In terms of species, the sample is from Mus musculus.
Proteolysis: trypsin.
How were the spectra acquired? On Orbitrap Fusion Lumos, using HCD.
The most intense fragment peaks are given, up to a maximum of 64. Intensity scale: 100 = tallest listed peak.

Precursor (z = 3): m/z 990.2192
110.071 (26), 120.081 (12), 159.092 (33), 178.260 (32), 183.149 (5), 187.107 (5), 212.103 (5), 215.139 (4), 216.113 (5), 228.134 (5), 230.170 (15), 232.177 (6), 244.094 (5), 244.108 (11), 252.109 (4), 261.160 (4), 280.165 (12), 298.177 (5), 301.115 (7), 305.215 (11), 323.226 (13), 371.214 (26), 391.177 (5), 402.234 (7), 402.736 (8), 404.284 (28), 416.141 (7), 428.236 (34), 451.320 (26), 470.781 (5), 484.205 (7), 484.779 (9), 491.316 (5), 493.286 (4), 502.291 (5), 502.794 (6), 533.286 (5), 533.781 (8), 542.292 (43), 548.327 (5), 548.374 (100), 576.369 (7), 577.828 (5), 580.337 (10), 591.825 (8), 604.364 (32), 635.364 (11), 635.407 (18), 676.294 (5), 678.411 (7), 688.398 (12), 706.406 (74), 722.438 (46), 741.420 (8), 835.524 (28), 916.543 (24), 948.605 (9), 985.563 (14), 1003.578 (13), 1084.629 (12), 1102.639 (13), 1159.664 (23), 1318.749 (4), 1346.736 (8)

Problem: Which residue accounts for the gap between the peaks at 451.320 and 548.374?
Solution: The spacing comes out at 97.054. That corresponds to proline (P), residue mass 97.053.

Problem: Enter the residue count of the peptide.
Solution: 23 residues long.

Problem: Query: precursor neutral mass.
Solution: 2967.636 Da, which is the difference m/z − 1.00728 multiplied by 3.

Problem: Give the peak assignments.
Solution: y_2 at 548.374 | b_5 at 706.406 | y_4 at 722.438 | W immonium at 159.092 | y_5 at 835.524 | b_1 at 404.284 | y_1 at 451.320 | b_7 at 916.543 | b_10 at 1159.664 | y_3 at 635.407 | b_8-H2O at 985.563 | b_8 at 1003.578 | b_9 at 1102.639 | F immonium at 120.081 | b_5-H2O at 688.398 | internal-PIS-H2O at 280.165 | b_9-H2O at 1084.629 | internal-GW at 244.108 | b_4 at 635.364 | intact tag at 305.215 | y_6 at 948.605 | internal-GNE at 301.115 | a_5 at 678.411 | internal-DGNE at 416.141 | internal-PIS at 298.177 | internal-GWF at 391.177 | b_2 at 491.316 | internal-GW-CO at 216.113 | internal-SV at 187.107 | internal-NE at 244.094 | internal-FL at 261.160

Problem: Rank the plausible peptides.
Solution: (tmtpro)-VSGSAPISVGWFLDGNEIISSPK(tmtpro) 0.99

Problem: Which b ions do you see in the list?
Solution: b1, b2, b4, b5, b7, b8, b9 and b10.

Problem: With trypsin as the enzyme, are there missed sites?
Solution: Missed sites: 0.